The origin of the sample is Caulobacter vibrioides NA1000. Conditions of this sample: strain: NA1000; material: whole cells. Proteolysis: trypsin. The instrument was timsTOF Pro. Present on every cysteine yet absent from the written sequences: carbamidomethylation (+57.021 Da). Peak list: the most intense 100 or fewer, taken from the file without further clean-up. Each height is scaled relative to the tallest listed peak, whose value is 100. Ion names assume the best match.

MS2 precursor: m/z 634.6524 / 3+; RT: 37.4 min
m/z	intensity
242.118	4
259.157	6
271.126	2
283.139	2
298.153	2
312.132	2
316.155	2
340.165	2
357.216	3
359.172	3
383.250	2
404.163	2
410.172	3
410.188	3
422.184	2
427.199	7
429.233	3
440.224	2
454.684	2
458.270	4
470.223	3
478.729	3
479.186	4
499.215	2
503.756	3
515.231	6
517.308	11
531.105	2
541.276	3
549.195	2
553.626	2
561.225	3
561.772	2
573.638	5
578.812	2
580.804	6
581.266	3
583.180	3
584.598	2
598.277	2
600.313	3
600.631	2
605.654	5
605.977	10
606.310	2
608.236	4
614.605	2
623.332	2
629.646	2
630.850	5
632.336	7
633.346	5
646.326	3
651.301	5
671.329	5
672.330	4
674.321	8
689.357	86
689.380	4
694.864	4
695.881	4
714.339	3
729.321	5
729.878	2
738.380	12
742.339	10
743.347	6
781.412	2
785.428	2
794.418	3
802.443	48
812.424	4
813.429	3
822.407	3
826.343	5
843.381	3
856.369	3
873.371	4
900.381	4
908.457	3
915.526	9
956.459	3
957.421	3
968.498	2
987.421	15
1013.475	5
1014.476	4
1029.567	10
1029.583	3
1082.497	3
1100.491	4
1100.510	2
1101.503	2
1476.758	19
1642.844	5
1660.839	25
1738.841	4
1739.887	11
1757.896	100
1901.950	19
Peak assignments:
y4: 517.308
y4++: 259.157
y5 +D: 632.336
y6 +G: 689.357
y7 +I: 802.443
y8 +I: 915.526
y8++: 458.270
y9 +N: 1029.567
y10++ +M: 580.804
y12++ +EV: 694.864
y13++ +S: 738.380
y15 +GQ: 1660.839
y16 +P: 1757.896
b3 +SGP: 242.118
b5 +GQ: 427.199
b8 +SEV: 742.339
b9 +M: 873.371
b10 +N: 987.421
b11 +I: 1100.510
y7-NH3: 785.428
y13-NH3++: 729.878
y15-H2O: 1642.844
y15-NH3++: 822.407
y16-H2O: 1739.887
b5-NH3: 410.172
b11-H2O: 1082.497
a8: 714.339
precursor: 1901.950
internal PGQ: 283.139
internal MNI: 359.172
internal PGQSE: 499.215
b8 M+1: 743.347
Proposed sequence: SGPGQSEVMNIIGDVKDR 0.99
Modified residues: none | Molecular formula: C78H132N24O29S | Calculated monoisotopic mass: 1900.9313 Da | Intensity explained: 64% | Source protein: Ribose-phosphate pyrophosphokinase (prs, B8GZV1) | Species: Caulobacter vibrioides | Precursor neutral mass: 1900.935 Da | Order not fixed by the main ion series: S1-G2, G4-Q5, E7-V8, V15-R18